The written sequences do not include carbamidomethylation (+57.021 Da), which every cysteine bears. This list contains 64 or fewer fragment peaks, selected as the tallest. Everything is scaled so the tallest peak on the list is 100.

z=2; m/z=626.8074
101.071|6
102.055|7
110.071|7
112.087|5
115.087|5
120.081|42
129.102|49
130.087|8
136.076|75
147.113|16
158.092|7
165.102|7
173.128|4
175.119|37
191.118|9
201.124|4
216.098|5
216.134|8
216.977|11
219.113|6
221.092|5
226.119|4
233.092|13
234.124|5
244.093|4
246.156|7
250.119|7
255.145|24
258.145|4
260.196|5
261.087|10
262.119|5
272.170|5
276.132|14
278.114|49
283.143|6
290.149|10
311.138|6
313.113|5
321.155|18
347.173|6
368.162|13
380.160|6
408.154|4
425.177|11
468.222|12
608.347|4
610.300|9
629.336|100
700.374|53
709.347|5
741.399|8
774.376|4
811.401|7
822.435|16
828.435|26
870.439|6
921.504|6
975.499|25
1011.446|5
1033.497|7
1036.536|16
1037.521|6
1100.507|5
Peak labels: 175.119 = y1; 246.156 = y2; 629.336 = y6; 700.374 = y7; 828.435 = y8; 975.499 = y9; 278.114 = b2; 158.092 = y1-NH3; 811.401 = y8-NH3; 261.087 = b2-NH3; 408.154 = b3-NH3; 250.119 = a2; 216.098 = internal TN; 234.124 = internal NF-CO; 262.119 = internal NF; 276.132 = internal FQ; 347.173 = internal FQA; 101.071 = imm Q; 112.087 = imm R-NH3; 120.081 = imm F; 136.076 = imm Y
Peptide: YNFQAPATNAR (confidence 99%)
Modifications: none; Intensity explained: 56%; Bond coverage: 6 of 10; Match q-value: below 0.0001; Protein match: Contactin-associated protein-like 2 (CNTNAP2, Q9UHC6); Position in protein: 1017-1027; Precursor neutral mass: 1251.600 Da

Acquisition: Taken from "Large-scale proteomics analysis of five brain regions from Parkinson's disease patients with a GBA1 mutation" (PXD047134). Taxonomy: Homo sapiens. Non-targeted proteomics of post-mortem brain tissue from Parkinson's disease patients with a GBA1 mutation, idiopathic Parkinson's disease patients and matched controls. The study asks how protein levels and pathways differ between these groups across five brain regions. Conditions of this sample: material: brain tissue; clinical group: control. Protease: trypsin. MS/MS on Q Exactive HF, fragmentation by HCD.